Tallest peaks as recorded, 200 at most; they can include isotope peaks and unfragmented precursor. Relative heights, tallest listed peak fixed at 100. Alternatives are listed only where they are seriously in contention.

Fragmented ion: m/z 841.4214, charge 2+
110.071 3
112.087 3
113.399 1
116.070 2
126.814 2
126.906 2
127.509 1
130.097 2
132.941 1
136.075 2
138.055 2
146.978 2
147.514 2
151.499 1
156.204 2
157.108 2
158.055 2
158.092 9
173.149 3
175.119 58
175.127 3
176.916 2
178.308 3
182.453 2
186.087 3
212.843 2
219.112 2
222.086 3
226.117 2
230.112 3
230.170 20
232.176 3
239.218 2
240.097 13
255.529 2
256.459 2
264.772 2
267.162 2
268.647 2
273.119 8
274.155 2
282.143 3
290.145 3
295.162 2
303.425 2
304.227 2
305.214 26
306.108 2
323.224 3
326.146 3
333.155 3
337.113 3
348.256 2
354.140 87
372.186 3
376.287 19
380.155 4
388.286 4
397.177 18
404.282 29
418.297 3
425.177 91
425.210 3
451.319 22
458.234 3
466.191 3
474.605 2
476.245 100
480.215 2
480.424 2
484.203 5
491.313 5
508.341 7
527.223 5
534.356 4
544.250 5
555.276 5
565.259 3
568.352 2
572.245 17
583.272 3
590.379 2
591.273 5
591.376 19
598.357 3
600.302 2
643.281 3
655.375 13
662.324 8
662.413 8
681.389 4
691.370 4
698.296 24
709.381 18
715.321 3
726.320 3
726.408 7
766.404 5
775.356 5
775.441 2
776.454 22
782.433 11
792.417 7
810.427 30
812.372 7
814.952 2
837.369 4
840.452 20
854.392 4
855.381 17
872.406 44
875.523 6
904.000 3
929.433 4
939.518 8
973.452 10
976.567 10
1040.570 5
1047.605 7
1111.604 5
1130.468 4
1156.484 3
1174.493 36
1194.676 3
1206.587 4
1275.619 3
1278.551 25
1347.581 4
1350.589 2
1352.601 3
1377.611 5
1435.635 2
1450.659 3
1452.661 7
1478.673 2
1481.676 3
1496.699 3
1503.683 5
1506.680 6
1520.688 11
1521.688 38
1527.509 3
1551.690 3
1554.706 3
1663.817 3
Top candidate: (+304.21)-VSW(+31.99)TPPSDSVDR, probability 90%
Modified residues: a TMTpro tag on the N-terminus and dioxidation on W3
Chemical formula: C66[13C]7H113N17[15N]2O26
Theoretical neutral mass: 1680.8280 Da
Precursor error: +0.2 ppm
Matched intensity: 41%
Cleavages seen: 9 of 11
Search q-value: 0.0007
Protein: Collagen alpha-1(XII) chain (Col12a1, Q60847)
Precursor neutral mass: 1680.828 Da
Order taken from the database: P6-S7, S9-V10
Interpreted peaks:
- y1, 175.119
- y2, 290.145
- y4, 476.245
- y5, 591.273
- y7, 775.356
- y8, 872.406
- y9, 973.452
- y11, 1278.551
- b1, 404.282
- b2, 491.313
- b3, 709.381
- b4, 810.427
- b8, 1206.587
- y1-H2O, 157.108
- y1-NH3, 158.092
- y2-NH3, 273.119
- y3-NH3, 372.186
- y4-H2O, 458.234
- y8-H2O, 854.392
- y8-NH3, 855.381
- y10-NH3, 1174.493
- b3-H2O, 691.370
- b4-H2O, 792.417
- b9-H2O, 1275.619
- a1, 376.287
- a3, 681.389
- a4, 782.433
- PPS internal, 282.143
- PPSDS internal, 484.203
- PPSDSV internal, 583.272
- R-NH3 immonium, 112.087
- whole tag, 305.214

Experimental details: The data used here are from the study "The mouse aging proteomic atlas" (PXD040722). The sample comes from Mus musculus. For digestion, trypsin was used. Instrument for these spectra: Orbitrap Fusion Lumos.